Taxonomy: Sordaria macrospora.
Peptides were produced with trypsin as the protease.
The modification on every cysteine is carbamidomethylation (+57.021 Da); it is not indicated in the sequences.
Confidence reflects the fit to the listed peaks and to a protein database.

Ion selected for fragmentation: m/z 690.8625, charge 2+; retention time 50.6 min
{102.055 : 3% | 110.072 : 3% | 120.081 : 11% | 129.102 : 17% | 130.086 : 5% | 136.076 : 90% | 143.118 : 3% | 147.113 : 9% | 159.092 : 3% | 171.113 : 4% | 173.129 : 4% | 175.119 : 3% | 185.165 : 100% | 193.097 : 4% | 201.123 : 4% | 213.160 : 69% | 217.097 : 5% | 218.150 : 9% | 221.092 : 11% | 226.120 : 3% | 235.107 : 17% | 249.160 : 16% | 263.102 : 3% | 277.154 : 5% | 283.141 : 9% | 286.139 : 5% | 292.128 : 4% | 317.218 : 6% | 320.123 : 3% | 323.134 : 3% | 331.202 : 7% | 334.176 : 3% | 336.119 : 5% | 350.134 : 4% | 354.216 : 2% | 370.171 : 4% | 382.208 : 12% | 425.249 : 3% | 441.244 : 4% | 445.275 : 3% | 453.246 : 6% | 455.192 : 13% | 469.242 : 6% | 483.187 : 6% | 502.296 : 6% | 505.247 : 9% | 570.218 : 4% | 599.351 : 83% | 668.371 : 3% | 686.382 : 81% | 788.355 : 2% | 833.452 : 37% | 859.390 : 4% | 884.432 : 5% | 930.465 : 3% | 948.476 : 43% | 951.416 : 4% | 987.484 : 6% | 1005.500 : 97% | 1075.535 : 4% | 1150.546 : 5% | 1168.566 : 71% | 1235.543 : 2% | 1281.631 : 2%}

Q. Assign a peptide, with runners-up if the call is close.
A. VLYGN(+0.98)FSPGGAVAK (prob. 99%)

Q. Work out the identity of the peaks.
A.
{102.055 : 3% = unknown | 110.072 : 3% = unknown | 120.081 : 11% = imm(F) | 129.102 : 17% = y1-H2O | 130.086 : 5% = y1-NH3 | 136.076 : 90% = imm(Y) | 143.118 : 3% = int(AV-CO) | 147.113 : 9% = y1 | 159.092 : 3% = unknown | 171.113 : 4% = int(AV) | 173.129 : 4% = unknown | 175.119 : 3% = unknown | 185.165 : 100% = a2 | 193.097 : 4% = int(YG-CO) | 201.123 : 4% = y2-NH3 | 213.160 : 69% = b2 | 217.097 : 5% = int(FS-H2O) | 218.150 : 9% = y2 | 221.092 : 11% = int(YG) | 226.120 : 3% = unknown | 235.107 : 17% = int(FS) | 249.160 : 16% = int(LY-CO) | 263.102 : 3% = int(N(+0.98)F) | 277.154 : 5% = int(LY) | 283.141 : 9% = int(PGGA) | 286.139 : 5% = unknown | 292.128 : 4% = unknown | 317.218 : 6% = y3 | 320.123 : 3% = int(GN(+0.98)F) | 323.134 : 3% = unknown | 331.202 : 7% = unknown | 334.176 : 3% = int(LYG) | 336.119 : 5% = int(YGN(+0.98)) | 350.134 : 4% = int(N(+0.98)FS) | 354.216 : 2% = unknown | 370.171 : 4% = unknown | 382.208 : 12% = int(PGGAV) | 425.249 : 3% = unknown | 441.244 : 4% = unknown | 445.275 : 3% = y5 | 453.246 : 6% = int(PGGAVA) | 455.192 : 13% = unknown | 469.242 : 6% = unknown | 483.187 : 6% = int(YGN(+0.98)F) | 502.296 : 6% = y6 | 505.247 : 9% = unknown | 570.218 : 4% = unknown | 599.351 : 83% = y7 | 668.371 : 3% = y8-H2O | 686.382 : 81% = y8 | 788.355 : 2% = unknown | 833.452 : 37% = y9 | 859.390 : 4% = unknown | 884.432 : 5% = unknown | 930.465 : 3% = y10-H2O | 948.476 : 43% = y10 | 951.416 : 4% = unknown | 987.484 : 6% = y11-H2O | 1005.500 : 97% = y11 | 1075.535 : 4% = unknown | 1150.546 : 5% = y12-H2O | 1168.566 : 71% = y12 | 1235.543 : 2% = unknown | 1281.631 : 2% = unknown}

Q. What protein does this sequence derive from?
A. dihydroxy-acid dehydratase (SMACR_02039, A0A8S8ZSF6), residues 436 to 449.

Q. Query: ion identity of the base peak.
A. The ion a2 gives the peak at m/z 185.165; it corresponds to the first 2 residues (VL), charge 1+, minus CO.

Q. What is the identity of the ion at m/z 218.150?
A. Identity of m/z 218.150: y2 - the last 2 residues (AK), charge 1+.